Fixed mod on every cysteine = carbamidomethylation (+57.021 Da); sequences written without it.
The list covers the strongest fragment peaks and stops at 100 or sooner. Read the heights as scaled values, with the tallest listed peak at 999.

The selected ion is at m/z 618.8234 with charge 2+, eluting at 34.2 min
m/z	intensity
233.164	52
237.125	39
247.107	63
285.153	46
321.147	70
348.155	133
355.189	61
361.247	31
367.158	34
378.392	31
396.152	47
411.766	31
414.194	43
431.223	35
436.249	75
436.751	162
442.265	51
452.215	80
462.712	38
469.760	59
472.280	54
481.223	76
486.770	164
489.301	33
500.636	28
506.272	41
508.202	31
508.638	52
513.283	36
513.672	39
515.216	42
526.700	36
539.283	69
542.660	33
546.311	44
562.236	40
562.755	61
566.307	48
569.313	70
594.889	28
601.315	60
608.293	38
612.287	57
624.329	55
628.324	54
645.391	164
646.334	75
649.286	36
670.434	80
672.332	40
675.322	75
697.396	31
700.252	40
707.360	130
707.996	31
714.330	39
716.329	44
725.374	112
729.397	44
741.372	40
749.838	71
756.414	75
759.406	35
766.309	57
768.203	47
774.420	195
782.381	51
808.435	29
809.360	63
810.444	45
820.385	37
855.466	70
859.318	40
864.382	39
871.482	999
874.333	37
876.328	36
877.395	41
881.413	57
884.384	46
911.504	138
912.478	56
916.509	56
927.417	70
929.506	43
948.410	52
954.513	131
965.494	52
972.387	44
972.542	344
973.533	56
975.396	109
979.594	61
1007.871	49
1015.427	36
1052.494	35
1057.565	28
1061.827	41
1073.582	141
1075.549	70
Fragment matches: {"361.247": "y3 +ITK", "489.301": "y4 +Q", "645.391": "y6 +GV", "871.482": "y8 +PE", "436.249": "y8^2+", "972.542": "y9 +T", "486.770": "y9^2+", "1073.582": "y10 +T", "649.286": "b6", "472.280": "y4-17", "756.414": "y7-18", "954.513": "y9-18", "247.107": "b2-18", "348.155": "b3-18", "237.125": "a2", "285.153": "internal GVQ", "442.265": "internal VQIT"}
Match: YTTPEGVQITK - confident, 99%
Modified residues: none
Theoretical neutral mass: 1235.6398 Da
Error: -6.1 ppm
Bond coverage: 7 of 10

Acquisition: Peptides were generated by digestion with trypsin. Instrument of acquisition: timsTOF Pro.